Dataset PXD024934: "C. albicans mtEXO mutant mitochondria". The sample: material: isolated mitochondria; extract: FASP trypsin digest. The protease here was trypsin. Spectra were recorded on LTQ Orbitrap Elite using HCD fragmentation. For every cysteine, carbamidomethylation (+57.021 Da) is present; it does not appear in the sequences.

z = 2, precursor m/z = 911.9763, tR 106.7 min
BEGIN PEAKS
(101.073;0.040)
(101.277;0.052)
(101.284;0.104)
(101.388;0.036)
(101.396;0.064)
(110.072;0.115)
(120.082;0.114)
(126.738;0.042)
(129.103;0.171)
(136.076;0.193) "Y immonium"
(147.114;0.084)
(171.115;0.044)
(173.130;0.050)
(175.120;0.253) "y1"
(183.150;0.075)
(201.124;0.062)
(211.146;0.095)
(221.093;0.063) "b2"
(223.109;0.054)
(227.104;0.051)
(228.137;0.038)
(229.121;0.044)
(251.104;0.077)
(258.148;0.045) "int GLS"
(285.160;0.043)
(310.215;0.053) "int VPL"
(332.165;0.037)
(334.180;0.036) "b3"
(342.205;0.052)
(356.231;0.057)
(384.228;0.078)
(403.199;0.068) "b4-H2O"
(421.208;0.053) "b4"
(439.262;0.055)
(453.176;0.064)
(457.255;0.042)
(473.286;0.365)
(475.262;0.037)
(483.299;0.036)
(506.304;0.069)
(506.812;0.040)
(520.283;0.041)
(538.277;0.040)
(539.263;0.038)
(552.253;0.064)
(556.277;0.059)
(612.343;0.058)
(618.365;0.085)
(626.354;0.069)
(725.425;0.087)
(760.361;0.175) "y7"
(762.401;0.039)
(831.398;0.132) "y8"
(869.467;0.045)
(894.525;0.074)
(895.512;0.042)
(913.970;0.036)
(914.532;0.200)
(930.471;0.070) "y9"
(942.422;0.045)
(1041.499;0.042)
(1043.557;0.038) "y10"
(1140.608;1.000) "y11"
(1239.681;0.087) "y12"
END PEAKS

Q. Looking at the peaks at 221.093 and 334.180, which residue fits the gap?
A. The separation is 113.087, consistent with leucine or isoleucine (L/I) at residue mass 113.084.

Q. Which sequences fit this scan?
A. YGLSYVPLVAPATSNDR, 0.99

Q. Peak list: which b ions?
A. b2, b3 and b4.

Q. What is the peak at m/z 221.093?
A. Identity of m/z 221.093: b2 - the first 2 residues (YG), charge 1+.